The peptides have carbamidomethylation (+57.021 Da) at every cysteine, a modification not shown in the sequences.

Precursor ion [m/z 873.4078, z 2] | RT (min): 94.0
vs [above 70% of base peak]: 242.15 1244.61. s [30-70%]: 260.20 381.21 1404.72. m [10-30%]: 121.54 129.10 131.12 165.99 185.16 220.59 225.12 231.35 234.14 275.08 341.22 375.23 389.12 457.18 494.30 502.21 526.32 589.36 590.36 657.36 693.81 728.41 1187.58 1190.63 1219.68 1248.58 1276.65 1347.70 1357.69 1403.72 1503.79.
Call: CGGNLGTDGSVAYLFSK
Match confidence: 99%
Modifications: only the fixed ones
Elemental formula: C75H116N20O26S
Calculated mass: 1744.8090 Da
Intensity explained: 37%
Protein: Probable transcriptional regulatory protein YebC (yebC, P67176)
Fragment assignments:
ion	m/z
y12	1244.61
y3	381.21
b3	275.08
b4	389.12
y2	234.14
y11	1187.58
y13	1357.69
y4	494.30
y6	728.41
y5	657.36
b5	502.21
y1-H2O	129.10

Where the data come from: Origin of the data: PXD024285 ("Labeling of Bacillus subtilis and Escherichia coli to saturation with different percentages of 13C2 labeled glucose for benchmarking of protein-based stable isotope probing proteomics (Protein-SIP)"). The study covers Escherichia coli and Bacillus subtilis subsp. subtilis 6051-HGW. The peptides come from proteins digested with trypsin. Acquisition: HCD on Q Exactive Plus.